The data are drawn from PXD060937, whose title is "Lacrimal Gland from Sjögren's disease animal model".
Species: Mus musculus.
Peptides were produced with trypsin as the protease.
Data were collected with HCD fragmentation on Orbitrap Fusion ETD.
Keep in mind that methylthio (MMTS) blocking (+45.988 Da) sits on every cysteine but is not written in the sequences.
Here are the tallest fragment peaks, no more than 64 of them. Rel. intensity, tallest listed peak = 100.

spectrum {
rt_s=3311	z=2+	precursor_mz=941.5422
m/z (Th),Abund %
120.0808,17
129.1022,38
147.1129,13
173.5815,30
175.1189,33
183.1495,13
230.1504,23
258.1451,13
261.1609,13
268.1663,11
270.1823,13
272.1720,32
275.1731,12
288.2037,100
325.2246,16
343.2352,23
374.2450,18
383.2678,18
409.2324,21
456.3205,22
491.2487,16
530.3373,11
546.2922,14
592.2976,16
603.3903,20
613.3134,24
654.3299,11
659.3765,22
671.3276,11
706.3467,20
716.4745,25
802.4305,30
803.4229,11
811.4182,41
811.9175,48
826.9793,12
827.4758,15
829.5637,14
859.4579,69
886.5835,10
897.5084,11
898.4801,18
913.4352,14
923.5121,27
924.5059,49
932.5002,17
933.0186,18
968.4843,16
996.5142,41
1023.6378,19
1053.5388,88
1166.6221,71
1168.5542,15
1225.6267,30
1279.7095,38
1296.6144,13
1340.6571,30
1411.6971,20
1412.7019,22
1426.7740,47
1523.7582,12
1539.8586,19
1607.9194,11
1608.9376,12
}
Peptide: TKLLFILGHGPLTSEQK (secure, 99%)
Elemental formula: C87H144N22O24 | Calculated mass: 1881.0724 Da | Intensity explained: 50% | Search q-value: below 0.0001 | From protein: Odorant-binding protein 1a (Obp1a, Q9D3H2) | Species: Mus musculus | Precursor neutral mass: 1881.070 Da
Fragment ions: [(1053.5388, "y10"), (1166.6221, "y11"), (859.4579, "y8"), (1426.7740, "y13"), (996.5142, "y9"), (129.1022, "y1-H2O"), (1279.7095, "y12"), (802.4305, "y7"), (716.4745, "b6"), (230.1504, "b2"), (343.2352, "b3"), (456.3205, "b4"), (603.3903, "b5"), (1023.6378, "b9"), (1539.8586, "y14"), (374.2450, "int LLF"), (120.0808, "F immonium"), (325.2246, "b3-H2O"), (491.2487, "y4"), (592.2976, "y5"), (827.4758, "y15^2+ isotope"), (829.5637, "b7"), (258.1451, "y2-NH3"), (261.1609, "int LF"), (147.1129, "y1"), (275.1731, "y2"), (826.9793, "y15^2+"), (268.1663, "int GPL"), (1607.9194, "b15"), (886.5835, "b8")]